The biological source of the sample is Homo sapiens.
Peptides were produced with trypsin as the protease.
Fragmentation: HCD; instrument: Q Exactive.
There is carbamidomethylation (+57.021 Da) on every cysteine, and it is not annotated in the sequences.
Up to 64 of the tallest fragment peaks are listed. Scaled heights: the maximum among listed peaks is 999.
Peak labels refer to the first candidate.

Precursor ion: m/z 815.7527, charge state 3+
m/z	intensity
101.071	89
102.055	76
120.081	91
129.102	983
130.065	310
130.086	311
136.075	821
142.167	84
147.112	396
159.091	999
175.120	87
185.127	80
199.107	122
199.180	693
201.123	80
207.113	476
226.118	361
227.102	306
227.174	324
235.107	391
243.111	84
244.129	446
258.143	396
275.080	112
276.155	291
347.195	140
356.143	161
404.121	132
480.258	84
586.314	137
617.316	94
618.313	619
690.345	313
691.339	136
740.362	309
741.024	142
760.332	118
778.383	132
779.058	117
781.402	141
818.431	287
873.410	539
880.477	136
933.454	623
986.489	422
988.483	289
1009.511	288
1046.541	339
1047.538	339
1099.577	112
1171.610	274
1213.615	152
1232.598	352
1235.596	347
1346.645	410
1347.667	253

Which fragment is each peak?
101.071 → Q immonium
102.055 → E immonium
129.102 → y1-H2O
130.086 → y1-NH3
147.112 → y1
159.091 → W immonium
199.180 → a2
227.174 → b2
244.129 → internal-DK
258.143 → y2-H2O
275.080 → internal-CN
276.155 → y2
347.195 → y3
404.121 → internal-CNE
690.345 → y6
691.339 → b11-H2O^2+
740.362 → y18^3+
818.431 → y7
873.410 → b7
933.454 → y8
986.489 → b8
988.483 → y16^2+
1046.541 → y9
1047.538 → y9 isotope
1099.577 → b9
1213.615 → b10
1346.645 → y11

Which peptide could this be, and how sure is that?
ILDKCNEIINWLDKNQTAEK
ID confidence: almost certain, 99%